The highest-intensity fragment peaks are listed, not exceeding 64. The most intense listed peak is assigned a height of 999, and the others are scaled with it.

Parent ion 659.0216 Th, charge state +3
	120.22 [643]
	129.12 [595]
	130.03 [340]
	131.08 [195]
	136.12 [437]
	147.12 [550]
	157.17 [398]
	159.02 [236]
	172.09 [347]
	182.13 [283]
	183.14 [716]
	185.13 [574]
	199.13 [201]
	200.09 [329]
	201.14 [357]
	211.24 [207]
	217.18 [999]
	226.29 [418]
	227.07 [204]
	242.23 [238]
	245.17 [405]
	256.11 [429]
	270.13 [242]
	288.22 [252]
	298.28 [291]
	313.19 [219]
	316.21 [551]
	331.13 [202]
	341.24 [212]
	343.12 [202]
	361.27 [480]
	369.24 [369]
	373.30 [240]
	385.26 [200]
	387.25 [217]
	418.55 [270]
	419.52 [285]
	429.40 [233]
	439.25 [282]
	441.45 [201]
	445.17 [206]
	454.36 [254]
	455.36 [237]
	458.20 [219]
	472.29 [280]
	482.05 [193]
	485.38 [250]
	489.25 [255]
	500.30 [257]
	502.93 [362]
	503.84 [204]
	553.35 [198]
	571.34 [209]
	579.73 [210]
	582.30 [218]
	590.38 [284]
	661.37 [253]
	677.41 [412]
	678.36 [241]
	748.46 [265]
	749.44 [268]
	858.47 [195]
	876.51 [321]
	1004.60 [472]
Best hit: MLALALAESAQQASTQTLK
How sure: confident, 99%
Modifications: none | Calculated mass: 1974.0456 Da | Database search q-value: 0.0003 | Neutral mass: 1974.043 Da | Order taken from the database: M1-L2, L6-E8, S9-A10, T17-L18
Fragment matches: {"y(1)": 147.12, "y(3)": 361.27, "y(4)": 489.25, "y(5)": 590.38, "y(6)": 677.41, "y(7)": 748.46, "y(8)": 876.51, "y(9)": 1004.60, "y(9)++": 502.93, "y(11)++": 582.30, "b(2)": 245.17, "b(3)": 316.21, "b(4)": 429.40, "b(5)": 500.30, "y(1)-H2O": 129.12, "y(2)-H2O": 242.23, "a(2)": 217.18, "a(3)": 288.22, "y(4)-NH3 or a(5)": 472.29, "b(17)++ or y(8)-H2O": 858.47, "y(6) isotope": 678.36}

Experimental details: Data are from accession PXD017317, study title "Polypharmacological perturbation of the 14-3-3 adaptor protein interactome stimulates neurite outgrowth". Taxonomy: Rattus norvegicus. The sample: material: cortical neuron lysate; time: 7 days in vitro; extract: GST-14-3-3 epsilon pull-down. Proteolytic enzyme: trypsin. Note that the instrument was Orbitrap Fusion. Fragment masses are of low resolution, good to about 0.5 m/z.